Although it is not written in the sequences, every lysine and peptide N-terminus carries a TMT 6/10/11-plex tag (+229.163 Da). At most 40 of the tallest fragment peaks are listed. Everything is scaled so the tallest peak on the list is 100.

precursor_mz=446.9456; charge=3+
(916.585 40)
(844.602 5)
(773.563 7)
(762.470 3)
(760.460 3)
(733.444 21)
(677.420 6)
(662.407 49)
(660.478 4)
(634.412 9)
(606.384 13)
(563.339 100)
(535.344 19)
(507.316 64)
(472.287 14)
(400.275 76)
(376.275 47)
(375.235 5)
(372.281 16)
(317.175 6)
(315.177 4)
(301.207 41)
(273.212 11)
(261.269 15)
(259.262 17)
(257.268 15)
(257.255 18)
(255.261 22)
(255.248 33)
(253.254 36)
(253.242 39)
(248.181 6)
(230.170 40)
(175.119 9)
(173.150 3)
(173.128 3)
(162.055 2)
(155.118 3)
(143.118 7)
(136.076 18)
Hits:
  AVYVAVMK - almost certain
Calculated mass: 1337.8147 Da; Precursor error: +0.2 ppm; Share of listed intensity explained: 62%; Bond coverage: 7 of 7; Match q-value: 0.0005; Precursor neutral mass: 1337.815 Da; Residues whose order the peaks leave open: none
Fragment annotation:
(916.585 40) ?
(844.602 5) ?
(773.563 7) ?
(762.470 3) ?
(760.460 3) ?
(733.444 21) b5
(677.420 6) y4
(662.407 49) b4
(660.478 4) ?
(634.412 9) a4
(606.384 13) y3
(563.339 100) b3
(535.344 19) a3
(507.316 64) y2
(472.287 14) ?
(400.275 76) b2
(376.275 47) y1
(375.235 5) ?
(372.281 16) a2
(317.175 6) ?
(315.177 4) ?
(301.207 41) b1
(273.212 11) a1
(261.269 15) ?
(259.262 17) ?
(257.268 15) ?
(257.255 18) ?
(255.261 22) ?
(255.248 33) ?
(253.254 36) ?
(253.242 39) ?
(248.181 6) ?
(230.170 40) whole tag
(175.119 9) ?
(173.150 3) ?
(173.128 3) ?
(162.055 2) ?
(155.118 3) ?
(143.118 7) ?
(136.076 18) Y immonium

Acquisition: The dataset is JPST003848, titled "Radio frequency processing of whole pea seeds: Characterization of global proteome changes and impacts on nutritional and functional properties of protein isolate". Source species: Lathyrus oleraceus subsp. oleraceus. Recorded for this sample: material: seed protein isolate. Enzymatic digestion was performed using trypsin. The instrument in this experiment was Q Exactive.